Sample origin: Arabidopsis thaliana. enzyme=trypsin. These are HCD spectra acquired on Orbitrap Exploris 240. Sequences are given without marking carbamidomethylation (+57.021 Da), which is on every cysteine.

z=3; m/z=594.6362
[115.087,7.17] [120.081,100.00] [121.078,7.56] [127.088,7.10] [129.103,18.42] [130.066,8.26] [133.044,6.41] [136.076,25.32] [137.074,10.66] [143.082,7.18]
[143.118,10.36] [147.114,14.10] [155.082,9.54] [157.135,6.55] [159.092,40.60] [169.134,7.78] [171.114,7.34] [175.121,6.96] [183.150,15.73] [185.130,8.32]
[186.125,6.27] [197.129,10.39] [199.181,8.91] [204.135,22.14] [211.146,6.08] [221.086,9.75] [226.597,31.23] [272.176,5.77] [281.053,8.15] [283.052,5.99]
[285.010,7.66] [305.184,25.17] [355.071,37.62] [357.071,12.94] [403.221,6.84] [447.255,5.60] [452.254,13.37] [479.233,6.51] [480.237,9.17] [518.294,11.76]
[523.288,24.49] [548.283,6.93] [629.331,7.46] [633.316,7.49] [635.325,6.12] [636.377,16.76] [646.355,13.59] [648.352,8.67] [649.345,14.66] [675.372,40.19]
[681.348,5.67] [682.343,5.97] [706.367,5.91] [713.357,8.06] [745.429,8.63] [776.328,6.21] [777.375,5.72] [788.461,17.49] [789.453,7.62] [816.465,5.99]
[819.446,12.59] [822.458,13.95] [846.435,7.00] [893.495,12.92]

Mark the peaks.
m/z 147.114: y1 +K
m/z 204.135: y2 +G
m/z 305.184: y3 +T
m/z 452.254: y4 +F
m/z 523.288: y5 +A
m/z 636.377: y6 +I
m/z 822.458: y7 +W
m/z 893.495: y8 +A
m/z 447.255: y8^2+
m/z 143.082: b2 +AA
m/z 776.328: b8
m/z 129.103: y1-H2O
m/z 186.125: y2-H2O
m/z 403.221: y7-NH3^2+
m/z 115.087: a2
m/z 120.081: imm. F
m/z 133.044: imm. C(cam)
m/z 159.092: imm. W

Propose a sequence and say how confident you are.
AACDSLSALAWIAFTGK - 99%
Likely co-fragmented peptide: LAM[+15.9949]VAFLGFAVQAAATGK (3+), giving b2 185.130, y6 518.294, y7 646.355, b6 649.345, y8 745.429, y9 816.465, b8 819.446